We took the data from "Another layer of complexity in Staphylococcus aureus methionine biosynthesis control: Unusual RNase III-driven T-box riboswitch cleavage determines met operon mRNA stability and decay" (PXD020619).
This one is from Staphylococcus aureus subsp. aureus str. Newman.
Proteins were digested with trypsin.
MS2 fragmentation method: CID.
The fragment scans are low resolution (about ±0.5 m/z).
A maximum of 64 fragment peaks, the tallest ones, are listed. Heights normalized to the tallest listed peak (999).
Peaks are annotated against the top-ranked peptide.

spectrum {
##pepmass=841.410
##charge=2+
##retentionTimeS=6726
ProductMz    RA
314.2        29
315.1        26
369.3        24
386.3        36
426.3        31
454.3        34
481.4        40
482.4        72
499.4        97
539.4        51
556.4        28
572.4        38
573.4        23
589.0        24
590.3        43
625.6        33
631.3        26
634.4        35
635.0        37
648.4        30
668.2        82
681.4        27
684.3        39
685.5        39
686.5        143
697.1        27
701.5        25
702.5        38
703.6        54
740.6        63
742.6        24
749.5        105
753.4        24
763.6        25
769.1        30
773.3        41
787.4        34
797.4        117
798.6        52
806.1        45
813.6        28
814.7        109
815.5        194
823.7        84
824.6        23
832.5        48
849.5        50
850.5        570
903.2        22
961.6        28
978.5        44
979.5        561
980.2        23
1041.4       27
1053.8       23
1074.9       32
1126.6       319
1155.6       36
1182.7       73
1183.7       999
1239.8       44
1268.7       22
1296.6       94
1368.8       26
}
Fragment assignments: y9 = 1183.7, y6 = 850.5, y7 = 979.5, y8 = 1126.6, b8-NH3 = 815.5, b7-NH3 = 686.5, y12++ = 749.5, b5 = 499.4, y10 = 1296.6, b5-NH3 = 482.4, b7 = 703.6, b6-NH3 = 539.4, y13++ = 806.1, b11 = 1239.8, y4 = 590.3, b5-H2O = 481.4, b7-H2O = 685.5, y4-H2O = 572.4, b4 = 386.3, y3-NH3 = 426.3, y2 = 314.2, b6 = 556.4, b12 = 1368.8, b4-NH3 = 369.3, y5 = 753.4
Matches:
1) ALSNLGFEPYFEER(+10.01)	99%
Theoretical neutral mass: 1680.8023 Da
Cleavages seen: 11 of 13
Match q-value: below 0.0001
Species: Staphylococcus aureus
Precursor neutral mass: 1680.805 Da
Order not fixed by the main ion series: S3-N4, E13-R14